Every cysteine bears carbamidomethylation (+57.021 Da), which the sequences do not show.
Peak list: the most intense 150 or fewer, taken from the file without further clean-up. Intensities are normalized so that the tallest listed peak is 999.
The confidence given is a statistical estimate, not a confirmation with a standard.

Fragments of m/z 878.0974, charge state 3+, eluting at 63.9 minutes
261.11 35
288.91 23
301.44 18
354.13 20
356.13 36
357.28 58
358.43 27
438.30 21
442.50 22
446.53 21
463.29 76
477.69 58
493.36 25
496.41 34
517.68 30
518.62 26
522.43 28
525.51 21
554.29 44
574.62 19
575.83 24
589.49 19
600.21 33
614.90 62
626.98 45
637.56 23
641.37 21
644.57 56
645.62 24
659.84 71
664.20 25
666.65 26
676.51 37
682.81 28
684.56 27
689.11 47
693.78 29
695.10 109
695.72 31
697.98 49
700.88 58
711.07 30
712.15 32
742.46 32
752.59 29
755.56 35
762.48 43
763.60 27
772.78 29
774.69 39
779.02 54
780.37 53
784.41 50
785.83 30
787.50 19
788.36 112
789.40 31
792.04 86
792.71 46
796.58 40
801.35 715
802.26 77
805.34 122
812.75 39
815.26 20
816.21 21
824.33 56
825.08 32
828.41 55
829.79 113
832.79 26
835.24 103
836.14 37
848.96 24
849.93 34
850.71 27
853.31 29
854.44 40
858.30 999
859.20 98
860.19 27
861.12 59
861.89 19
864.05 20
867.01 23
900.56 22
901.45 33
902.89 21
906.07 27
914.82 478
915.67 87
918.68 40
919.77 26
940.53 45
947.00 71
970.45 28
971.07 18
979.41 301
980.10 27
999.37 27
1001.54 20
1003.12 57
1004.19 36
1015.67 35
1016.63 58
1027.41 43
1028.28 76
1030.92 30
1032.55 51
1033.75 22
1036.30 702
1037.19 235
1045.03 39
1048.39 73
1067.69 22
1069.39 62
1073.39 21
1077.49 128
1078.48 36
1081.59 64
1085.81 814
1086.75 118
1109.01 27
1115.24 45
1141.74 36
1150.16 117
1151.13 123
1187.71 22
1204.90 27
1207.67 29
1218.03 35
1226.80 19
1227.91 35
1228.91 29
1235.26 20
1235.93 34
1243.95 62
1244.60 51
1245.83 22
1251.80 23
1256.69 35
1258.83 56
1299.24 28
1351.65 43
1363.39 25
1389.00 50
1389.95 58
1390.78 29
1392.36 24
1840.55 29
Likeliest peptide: YGLEVNELNPDAGSGDEVEAIKANK
Match confidence: secure, 99%
PTMs: none | Matched intensity: 48% | Bonds covered: 11 of 24 | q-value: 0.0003 | Observed mass: 2631.270 Da
Peak labels: 261.11 is y2 | 463.29 is b4 | 695.10 is y14^2 | 788.36 is b7-NH3 | 789.40 is b7-NH3 isotope | 792.04 is y16-H2O^2 | 801.35 is y16^2 | 805.34 is b7 | 858.30 is y17^2 | 914.82 is y18^2 | 979.41 is y19^2 | 1001.54 is y9 | 1032.55 is b9 | 1036.30 is y20^2 | 1085.81 is y21^2 | 1150.16 is y22^2 | 1151.13 is b22^2 | 1244.60 is b11

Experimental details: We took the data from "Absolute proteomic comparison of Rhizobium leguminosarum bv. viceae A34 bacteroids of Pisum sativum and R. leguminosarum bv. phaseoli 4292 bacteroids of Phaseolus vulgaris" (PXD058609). Proteolysis: trypsin. Fragmentation by CID; spectra measured on LTQ Orbitrap. Fragment m/z values are accurate only to about 0.5.